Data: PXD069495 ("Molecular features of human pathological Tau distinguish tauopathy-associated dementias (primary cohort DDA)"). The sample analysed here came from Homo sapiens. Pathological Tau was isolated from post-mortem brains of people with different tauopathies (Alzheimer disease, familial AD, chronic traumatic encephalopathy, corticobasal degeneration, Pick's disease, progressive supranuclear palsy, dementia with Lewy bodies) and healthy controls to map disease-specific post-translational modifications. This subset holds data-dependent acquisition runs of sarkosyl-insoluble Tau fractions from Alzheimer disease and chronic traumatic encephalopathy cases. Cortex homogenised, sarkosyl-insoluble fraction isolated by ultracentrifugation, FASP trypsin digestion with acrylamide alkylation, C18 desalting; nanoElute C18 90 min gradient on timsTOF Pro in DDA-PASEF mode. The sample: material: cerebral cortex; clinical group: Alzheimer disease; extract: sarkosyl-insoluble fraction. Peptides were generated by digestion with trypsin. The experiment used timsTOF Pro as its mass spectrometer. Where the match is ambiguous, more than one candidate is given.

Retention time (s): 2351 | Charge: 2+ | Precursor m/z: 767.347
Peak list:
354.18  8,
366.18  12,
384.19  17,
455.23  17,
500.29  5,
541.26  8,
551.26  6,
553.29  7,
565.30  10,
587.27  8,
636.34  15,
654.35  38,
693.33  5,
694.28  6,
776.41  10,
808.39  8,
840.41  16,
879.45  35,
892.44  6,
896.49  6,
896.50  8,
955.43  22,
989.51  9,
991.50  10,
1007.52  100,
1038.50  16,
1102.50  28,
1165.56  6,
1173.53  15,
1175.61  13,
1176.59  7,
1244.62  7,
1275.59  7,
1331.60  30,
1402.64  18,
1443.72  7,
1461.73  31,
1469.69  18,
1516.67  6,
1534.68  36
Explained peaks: 693.33 y5; 840.41 y6; 955.43 y7; 1102.50 y8; 1173.53 y9; 587.27 y9²⁺; 1331.60 y11; 1402.64 y12; 694.28 b7; 500.29 y4-CH4SO; 776.41 y6-CH4SO; 1038.50 y8-CH4SO
Proposed sequence: MAGTAFDFENM[+15.9949]KR
ID confidence: 99%
Mods: oxidation on M11 | Molecular formula: C65H100N18O21S2 | Calculated mass: 1532.6752 Da | Matched intensity: 28% | Bonds covered: 7 of 12 | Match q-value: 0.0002 | Observed mass: 1532.679 Da | Order taken from the database: G3-T4, E9-R13